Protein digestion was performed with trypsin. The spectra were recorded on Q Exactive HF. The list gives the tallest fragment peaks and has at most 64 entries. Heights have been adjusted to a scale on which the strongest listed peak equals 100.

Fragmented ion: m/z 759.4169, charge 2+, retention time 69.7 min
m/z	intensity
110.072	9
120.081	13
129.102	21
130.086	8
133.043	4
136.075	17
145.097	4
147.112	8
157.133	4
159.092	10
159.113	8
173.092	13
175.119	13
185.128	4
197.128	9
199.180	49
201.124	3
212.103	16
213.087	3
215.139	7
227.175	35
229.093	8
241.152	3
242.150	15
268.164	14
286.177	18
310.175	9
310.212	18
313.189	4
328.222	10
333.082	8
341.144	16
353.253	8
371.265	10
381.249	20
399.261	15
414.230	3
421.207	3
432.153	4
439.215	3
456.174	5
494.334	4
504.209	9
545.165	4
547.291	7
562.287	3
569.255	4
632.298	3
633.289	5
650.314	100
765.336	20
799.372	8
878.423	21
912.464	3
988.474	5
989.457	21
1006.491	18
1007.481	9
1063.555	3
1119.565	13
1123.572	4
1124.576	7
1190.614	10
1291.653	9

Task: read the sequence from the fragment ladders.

The 2+ precursor ion, m/z 759.4169, has neutral mass 1516.819 Da.

y ladder from the C-terminus, baseline water + proton = 19.018:
y1 147.112: +128.094 = K
y2 310.175: +163.063 = Y
y3 439.215: +129.040 = E
y5 650.314: +211.099 = possibly N + P (order not shown)
y6 765.336: +115.022 = D
y7 878.423: +113.087 = L/I
y8 1006.491: +128.068 = Q
y9 1119.565: +113.074 = L/I
y10 1190.614: +71.049 = A
y11 1291.653: +101.039 = T
End of the y ladder to MH+: 226.17 = a gap consistent with L/I + L/I

b ladder, read from the N-terminal end, beginning with a proton (1.007):
b2 227.175: +226.168 = a gap consistent with L/I + L/I
b3 328.222: +101.047 = T
b4 399.261: +71.039 = A

These singly charged ions give only part of the sequence: <gap 226.168>TALQLD<gap 211.099>EYK. Each L may be isoleucine.

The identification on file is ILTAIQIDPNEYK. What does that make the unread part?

- IL: calculated 226.168, observed 226.168
- PN: calculated 211.096, observed 211.099
Total: 1516.814 Da calculated, 1516.819 Da from the precursor.

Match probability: 0.99
Ion assignments: 129.102 (y1-H2O), 130.086 (y1-NH3), 136.075 (imm. Y), 145.097 (internal TA-CO), 147.112 (y1), 157.133 (internal AI-CO), 173.092 (internal TA), 185.128 (internal AI), 197.128 (internal LT-H2O), 199.180 (a2), 212.103 (internal PN), 213.087 (internal DP), 215.139 (internal LT), 227.175 (b2), 242.150 (internal IQ), 268.164 (internal LTA-H2O), 286.177 (internal LTA), 310.175 (y2), 310.212 (b3-H2O), 313.189 (internal AIQ), 328.222 (b3), 341.144 (internal PNE), 371.265 (a4), 381.249 (b4-H2O), 399.261 (b4), 421.207 (y3-H2O), 439.215 (y3), 456.174 (internal DPNE), 494.334 (b5-H2O), 504.209 (internal PNEY), 632.298 (y5-H2O), 633.289 (y5-NH3), 650.314 (y5), 765.336 (y6), 878.423 (y7), 988.474 (y8-H2O), 989.457 (y8-NH3), 1006.491 (y8), 1119.565 (y9), 1190.614 (y10), 1291.653 (y11)